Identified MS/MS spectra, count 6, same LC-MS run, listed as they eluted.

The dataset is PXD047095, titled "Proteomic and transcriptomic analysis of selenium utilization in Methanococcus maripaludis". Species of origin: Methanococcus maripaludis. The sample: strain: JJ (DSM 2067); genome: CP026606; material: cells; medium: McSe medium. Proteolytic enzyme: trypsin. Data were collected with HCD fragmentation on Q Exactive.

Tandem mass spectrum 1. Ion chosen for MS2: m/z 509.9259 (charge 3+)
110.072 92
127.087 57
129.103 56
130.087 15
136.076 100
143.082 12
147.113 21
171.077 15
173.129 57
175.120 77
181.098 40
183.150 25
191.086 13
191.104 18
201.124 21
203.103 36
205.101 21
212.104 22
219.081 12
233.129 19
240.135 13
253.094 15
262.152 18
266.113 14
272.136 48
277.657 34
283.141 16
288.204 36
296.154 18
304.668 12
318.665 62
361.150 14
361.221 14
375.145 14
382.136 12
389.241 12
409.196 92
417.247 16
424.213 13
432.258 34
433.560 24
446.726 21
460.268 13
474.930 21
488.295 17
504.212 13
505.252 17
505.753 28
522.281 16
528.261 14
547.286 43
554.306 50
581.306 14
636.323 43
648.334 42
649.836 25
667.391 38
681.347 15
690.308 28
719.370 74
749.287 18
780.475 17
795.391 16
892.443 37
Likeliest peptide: RN(+0.98)HLNPNYELEK
Confidence in the match: 0.90
Matched peaks:
110.072 92 immonium H
127.087 57 unknown
129.103 56 y1-H2O
130.087 15 y1-NH3
136.076 100 immonium Y
143.082 12 unknown
147.113 21 y1
171.077 15 unknown
173.129 57 unknown
175.120 77 unknown
181.098 40 unknown
183.150 25 unknown
191.086 13 unknown
191.104 18 unknown
201.124 21 unknown
203.103 36 unknown
205.101 21 b3 2+
212.104 22 unknown
219.081 12 unknown
233.129 19 unknown
240.135 13 unknown
253.094 15 unknown
262.152 18 unknown
266.113 14 unknown
272.136 48 b2
277.657 34 unknown
283.141 16 unknown
288.204 36 unknown
296.154 18 unknown
304.668 12 unknown
318.665 62 b5 2+
361.150 14 unknown
361.221 14 unknown
375.145 14 unknown
382.136 12 unknown
389.241 12 y3
409.196 92 b3
417.247 16 unknown
424.213 13 b7 2+
432.258 34 unknown
433.560 24 unknown
446.726 21 y7 2+
460.268 13 unknown
474.930 21 unknown
488.295 17 unknown
504.212 13 int. PNYE
505.252 17 b4-NH3
505.753 28 unknown
522.281 16 b4
528.261 14 unknown
547.286 43 unknown
554.306 50 unknown
581.306 14 unknown
636.323 43 b5
648.334 42 unknown
649.836 25 unknown
667.391 38 unknown
681.347 15 y5
690.308 28 unknown
719.370 74 unknown
749.287 18 unknown
780.475 17 unknown
795.391 16 y6
892.443 37 y7

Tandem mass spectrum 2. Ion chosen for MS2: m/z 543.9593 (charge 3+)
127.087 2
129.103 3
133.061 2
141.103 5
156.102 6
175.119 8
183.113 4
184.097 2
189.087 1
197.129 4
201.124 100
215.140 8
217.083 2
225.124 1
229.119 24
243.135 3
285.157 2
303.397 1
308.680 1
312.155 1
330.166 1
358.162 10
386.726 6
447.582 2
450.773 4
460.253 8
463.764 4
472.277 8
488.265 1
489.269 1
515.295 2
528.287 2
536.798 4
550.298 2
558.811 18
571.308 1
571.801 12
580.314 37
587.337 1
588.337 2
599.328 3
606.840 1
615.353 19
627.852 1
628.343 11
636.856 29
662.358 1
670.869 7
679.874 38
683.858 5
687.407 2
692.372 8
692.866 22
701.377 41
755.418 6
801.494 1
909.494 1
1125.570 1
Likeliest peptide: DIEISEK(+43.01)GVRPSTR
Confidence in the match: 0.90
Matched peaks:
127.087 2 unknown
129.103 3 unknown
133.061 2 unknown
141.103 5 unknown
156.102 6 unknown
175.119 8 y1
183.113 4 unknown
184.097 2 unknown
189.087 1 int. ST
197.129 4 unknown
201.124 100 a2
215.140 8 int. IE-CO
217.083 2 int. SE
225.124 1 int. IE-H2O
229.119 24 b2
243.135 3 int. IE
285.157 2 unknown
303.397 1 unknown
308.680 1 y5 2+
312.155 1 unknown
330.166 1 a3
358.162 10 b3
386.726 6 y7 2+
447.582 2 unknown
450.773 4 unknown
460.253 8 y4
463.764 4 y8-NH3 2+
472.277 8 y8 2+
488.265 1 unknown
489.269 1 unknown
515.295 2 unknown
528.287 2 y9-NH3 2+
536.798 4 y9 2+
550.298 2 unknown
558.811 18 unknown
571.308 1 y10-H2O 2+
571.801 12 y10-NH3 2+
580.314 37 y10 2+
587.337 1 unknown
588.337 2 unknown
599.328 3 y5-NH3
606.840 1 unknown
615.353 19 unknown
627.852 1 y11-H2O 2+
628.343 11 y11-NH3 2+
636.856 29 y11 2+
662.358 1 unknown
670.869 7 unknown
679.874 38 unknown
683.858 5 unknown
687.407 2 unknown
692.372 8 y12-H2O 2+
692.866 22 y12-NH3 2+
701.377 41 y12 2+
755.418 6 y7-NH3
801.494 1 unknown
909.494 1 unknown
1125.570 1 unknown

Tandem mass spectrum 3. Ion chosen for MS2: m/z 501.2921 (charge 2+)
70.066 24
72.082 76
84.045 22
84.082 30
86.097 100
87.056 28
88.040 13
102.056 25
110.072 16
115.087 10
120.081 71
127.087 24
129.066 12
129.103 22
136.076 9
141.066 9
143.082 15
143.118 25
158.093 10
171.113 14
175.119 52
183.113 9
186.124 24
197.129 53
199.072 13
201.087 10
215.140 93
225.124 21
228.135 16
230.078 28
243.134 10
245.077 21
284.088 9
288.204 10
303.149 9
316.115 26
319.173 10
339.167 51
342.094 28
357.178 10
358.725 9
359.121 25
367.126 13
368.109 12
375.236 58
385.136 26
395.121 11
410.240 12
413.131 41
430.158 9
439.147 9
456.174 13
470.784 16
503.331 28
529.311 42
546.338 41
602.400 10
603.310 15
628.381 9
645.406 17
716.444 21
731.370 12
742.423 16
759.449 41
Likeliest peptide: EINVK(+43.01)SLR
Confidence in the match: 0.90
Matched peaks:
70.066 24 unknown
72.082 76 immonium V
84.045 22 immonium E-H2O
84.082 30 unknown
86.097 100 immonium L/I
87.056 28 immonium N
88.040 13 unknown
102.056 25 a1
110.072 16 unknown
115.087 10 unknown
120.081 71 unknown
127.087 24 unknown
129.066 12 unknown
129.103 22 unknown
136.076 9 unknown
141.066 9 unknown
143.082 15 unknown
143.118 25 unknown
158.093 10 y1-NH3
171.113 14 unknown
175.119 52 y1
183.113 9 unknown
186.124 24 unknown
197.129 53 unknown
199.072 13 unknown
201.087 10 unknown
215.140 93 a2
225.124 21 b2-H2O
228.135 16 int. IN
230.078 28 unknown
243.134 10 b2
245.077 21 unknown
284.088 9 unknown
288.204 10 y2
303.149 9 unknown
316.115 26 unknown
319.173 10 unknown
339.167 51 b3-H2O
342.094 28 unknown
357.178 10 b3
358.725 9 unknown
359.121 25 unknown
367.126 13 unknown
368.109 12 unknown
375.236 58 y3
385.136 26 unknown
395.121 11 unknown
410.240 12 unknown
413.131 41 unknown
430.158 9 unknown
439.147 9 unknown
456.174 13 unknown
470.784 16 unknown
503.331 28 unknown
529.311 42 y4-NH3
546.338 41 y4
602.400 10 unknown
603.310 15 unknown
628.381 9 y5-NH3
645.406 17 y5
716.444 21 unknown
731.370 12 unknown
742.423 16 y6-NH3
759.449 41 y6

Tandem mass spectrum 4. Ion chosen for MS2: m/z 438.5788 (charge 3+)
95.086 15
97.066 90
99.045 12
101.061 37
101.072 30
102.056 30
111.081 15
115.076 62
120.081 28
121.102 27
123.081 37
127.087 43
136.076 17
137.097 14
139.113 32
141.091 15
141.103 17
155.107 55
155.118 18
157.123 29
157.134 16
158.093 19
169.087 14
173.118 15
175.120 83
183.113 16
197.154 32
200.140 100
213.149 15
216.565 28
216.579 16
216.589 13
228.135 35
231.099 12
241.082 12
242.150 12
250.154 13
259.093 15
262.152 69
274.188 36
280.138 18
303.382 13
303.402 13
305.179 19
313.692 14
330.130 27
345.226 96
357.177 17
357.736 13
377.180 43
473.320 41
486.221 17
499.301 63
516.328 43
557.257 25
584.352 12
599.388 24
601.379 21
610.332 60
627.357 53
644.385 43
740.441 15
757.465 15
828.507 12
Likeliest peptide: NLEEALQK(+43.01)AVR
Confidence in the match: 0.90
Matched peaks:
95.086 15 unknown
97.066 90 unknown
99.045 12 unknown
101.061 37 unknown
101.072 30 immonium Q
102.056 30 immonium E
111.081 15 unknown
115.076 62 unknown
120.081 28 unknown
121.102 27 unknown
123.081 37 unknown
127.087 43 unknown
136.076 17 unknown
137.097 14 unknown
139.113 32 unknown
141.091 15 unknown
141.103 17 unknown
155.107 55 unknown
155.118 18 unknown
157.123 29 unknown
157.134 16 unknown
158.093 19 y1-NH3
169.087 14 unknown
173.118 15 y3 2+
175.120 83 y1
183.113 16 unknown
197.154 32 unknown
200.140 100 a2
213.149 15 unknown
216.565 28 unknown
216.579 16 unknown
216.589 13 unknown
228.135 35 b2
231.099 12 unknown
241.082 12 unknown
242.150 12 unknown
250.154 13 y4-NH3 2+
259.093 15 unknown
262.152 69 unknown
274.188 36 y2
280.138 18 unknown
303.382 13 unknown
303.402 13 unknown
305.179 19 unknown
313.692 14 unknown
330.130 27 int. EEA
345.226 96 y3
357.177 17 b3
357.736 13 unknown
377.180 43 unknown
473.320 41 unknown
486.221 17 b4
499.301 63 y4-NH3
516.328 43 y4
557.257 25 b5
584.352 12 unknown
599.388 24 unknown
601.379 21 unknown
610.332 60 unknown
627.357 53 y5-NH3
644.385 43 y5
740.441 15 y6-NH3
757.465 15 y6
828.507 12 y7

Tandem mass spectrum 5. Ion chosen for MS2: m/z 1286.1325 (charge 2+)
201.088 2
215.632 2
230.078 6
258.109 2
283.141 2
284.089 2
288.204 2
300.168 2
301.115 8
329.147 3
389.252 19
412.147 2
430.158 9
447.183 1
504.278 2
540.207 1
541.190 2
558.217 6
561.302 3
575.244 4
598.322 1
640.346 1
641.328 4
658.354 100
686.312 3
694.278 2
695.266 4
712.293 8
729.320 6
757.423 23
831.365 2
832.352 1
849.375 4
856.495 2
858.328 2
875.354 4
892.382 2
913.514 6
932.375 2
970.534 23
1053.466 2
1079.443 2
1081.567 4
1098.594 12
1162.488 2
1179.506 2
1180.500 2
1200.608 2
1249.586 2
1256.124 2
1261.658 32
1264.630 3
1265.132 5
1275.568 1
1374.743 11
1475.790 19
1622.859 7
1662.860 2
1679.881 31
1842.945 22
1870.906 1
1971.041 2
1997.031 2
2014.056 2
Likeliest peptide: NDAEQK(+43.01)YGFTIYQGGVVPGDTLR
Confidence in the match: 0.90
Matched peaks:
201.088 2 int. AE
215.632 2 unknown
230.078 6 b2
258.109 2 int. EQ
283.141 2 unknown
284.089 2 b3-NH3
288.204 2 y2
300.168 2 int. QK(+43.01)
301.115 8 b3
329.147 3 int. AEQ
389.252 19 y3
412.147 2 b4-H2O
430.158 9 b4
447.183 1 unknown
504.278 2 y4
540.207 1 b5-H2O
541.190 2 b5-NH3
558.217 6 b5
561.302 3 y5
575.244 4 unknown
598.322 1 unknown
640.346 1 y6-H2O
641.328 4 y6-NH3
658.354 100 y6
686.312 3 unknown
694.278 2 unknown
695.266 4 unknown
712.293 8 b6-NH3
729.320 6 b6
757.423 23 y7
831.365 2 unknown
832.352 1 unknown
849.375 4 unknown
856.495 2 y8
858.328 2 unknown
875.354 4 b7-NH3
892.382 2 b7
913.514 6 y9
932.375 2 b8-NH3
970.534 23 y10
1053.466 2 unknown
1079.443 2 b9-NH3
1081.567 4 y11-NH3
1098.594 12 y11
1162.488 2 unknown
1179.506 2 b10-H2O
1180.500 2 b10-NH3
1200.608 2 unknown
1249.586 2 unknown
1256.124 2 unknown
1261.658 32 y12
1264.630 3 unknown
1265.132 5 unknown
1275.568 1 unknown
1374.743 11 y13
1475.790 19 y14
1622.859 7 y15
1662.860 2 y16-NH3
1679.881 31 y16
1842.945 22 y17
1870.906 1 unknown
1971.041 2 unknown
1997.031 2 y18-NH3
2014.056 2 y18

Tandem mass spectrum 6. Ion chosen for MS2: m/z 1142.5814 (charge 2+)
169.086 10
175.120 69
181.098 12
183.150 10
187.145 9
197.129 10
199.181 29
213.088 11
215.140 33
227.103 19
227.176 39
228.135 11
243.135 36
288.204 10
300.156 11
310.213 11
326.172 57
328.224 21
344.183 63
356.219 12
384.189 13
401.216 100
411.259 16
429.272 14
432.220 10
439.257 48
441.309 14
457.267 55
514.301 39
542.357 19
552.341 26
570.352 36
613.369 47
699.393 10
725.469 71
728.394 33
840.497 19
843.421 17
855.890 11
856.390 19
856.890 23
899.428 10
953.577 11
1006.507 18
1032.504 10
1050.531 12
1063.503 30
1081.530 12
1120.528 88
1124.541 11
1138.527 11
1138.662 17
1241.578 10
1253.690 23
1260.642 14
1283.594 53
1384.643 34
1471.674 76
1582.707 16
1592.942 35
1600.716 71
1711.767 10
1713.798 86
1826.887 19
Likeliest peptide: LETLIIESTYGGYDDVLPER via the M+1 peak
Confidence in the match: 0.99
Matched peaks:
169.086 10 unknown
175.120 69 y1
181.098 12 unknown
183.150 10 unknown
187.145 9 unknown
197.129 10 unknown
199.181 29 int. LI-CO
213.088 11 unknown
215.140 33 a2
227.103 19 int. PE
227.176 39 int. LI
228.135 11 unknown
243.135 36 b2
288.204 10 unknown
300.156 11 unknown
310.213 11 int. VLP
326.172 57 b3-H2O
328.224 21 int. TLI
344.183 63 b3
356.219 12 int. IIE
384.189 13 y3-NH3
401.216 100 y3
411.259 16 unknown
429.272 14 a4
432.220 10 unknown
439.257 48 b4-H2O
441.309 14 int. TLII
457.267 55 b4
514.301 39 y4
542.357 19 a5
552.341 26 b5-H2O
570.352 36 b5
613.369 47 y5
699.393 10 unknown
725.469 71 unknown
728.394 33 y6
840.497 19 unknown
843.421 17 y7
855.890 11 unknown
856.390 19 unknown
856.890 23 unknown
899.428 10 unknown
953.577 11 unknown
1006.507 18 unknown
1032.504 10 unknown
1050.531 12 unknown
1063.503 30 y9
1081.530 12 unknown
1120.528 88 y10
1124.541 11 unknown
1138.527 11 unknown
1138.662 17 unknown
1241.578 10 unknown
1253.690 23 unknown
1260.642 14 unknown
1283.594 53 y11
1384.643 34 y12
1471.674 76 y13
1582.707 16 y14-H2O
1592.942 35 unknown
1600.716 71 y14
1711.767 10 unknown
1713.798 86 y15
1826.887 19 y16